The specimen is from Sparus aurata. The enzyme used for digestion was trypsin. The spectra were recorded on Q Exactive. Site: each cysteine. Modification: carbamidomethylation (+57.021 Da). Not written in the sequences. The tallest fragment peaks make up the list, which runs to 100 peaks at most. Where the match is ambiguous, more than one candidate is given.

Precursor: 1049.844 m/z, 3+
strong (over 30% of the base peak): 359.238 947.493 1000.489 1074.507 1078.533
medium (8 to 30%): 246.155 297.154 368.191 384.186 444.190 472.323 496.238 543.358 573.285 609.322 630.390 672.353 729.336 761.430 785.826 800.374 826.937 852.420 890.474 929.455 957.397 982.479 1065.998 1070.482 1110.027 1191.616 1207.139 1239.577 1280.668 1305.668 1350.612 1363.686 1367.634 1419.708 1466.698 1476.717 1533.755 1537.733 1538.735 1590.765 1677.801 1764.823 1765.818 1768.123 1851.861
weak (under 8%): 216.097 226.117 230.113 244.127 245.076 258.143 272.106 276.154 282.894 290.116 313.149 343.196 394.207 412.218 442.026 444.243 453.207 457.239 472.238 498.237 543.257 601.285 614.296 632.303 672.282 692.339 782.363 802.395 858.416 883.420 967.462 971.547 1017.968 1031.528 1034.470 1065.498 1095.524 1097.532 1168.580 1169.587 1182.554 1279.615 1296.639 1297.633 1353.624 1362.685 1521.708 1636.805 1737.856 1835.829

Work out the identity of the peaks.
246.16 y2 +AR, 359.24 y3 +L, 472.32 y4 +I, 543.36 y5 +A, 630.39 y6 +S, 761.43 y7 +M, 890.47 y8 +E, 947.49 y9 +G, 1078.53 y10 +M, 1191.62 y11 +L, 1305.67 y12 +N, 1362.69 y13 +G, 1419.71 y14 +G, 1476.72 y15 +G, 1533.76 y16 +G, 1590.77 y17 +G, 1677.80 y18 +S, 1764.82 y19 +S, 1851.86 y20 +S, 1074.51 y23^2+ +PAQ, 1110.03 y24^2+ +A, 444.24 b4, 573.29 b5 +E, 672.35 b6 +V, 858.42 b8 +EG, 929.46 b9 +A, 1000.49 b10 +A, 1097.53 b11 +P, 1168.58 b12 +A, 1296.64 b13 +Q, 692.34 b14^2+ +S, 1065.50 y23-H2O^2+, 1066.00 y23-NH3^2+, 982.48 b10-H2O, 1279.62 b13-NH3, 216.10 internal QS, 244.13 internal KD, 245.08 internal DE, 272.11 internal MSA-H2O, 290.12 internal MSA, 297.15 internal PAQ, 343.20 internal VKD, 368.19 internal APAQ, 384.19 internal PAQS, 472.24 internal VKDE, 1169.59 b12 M+1, 1297.63 b13 M+1, 1363.69 y13 M+1, 1765.82 y19 M+1

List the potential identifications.
TVKDEVEGAAPAQSSSGGGGGNLMGEMSAILAR (99%)

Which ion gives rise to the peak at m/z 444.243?
The annotation at m/z 444.243 is b4, which stands for the first 4 residues (TVKD), charge 1+.

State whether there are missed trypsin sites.
1 missed: after K3.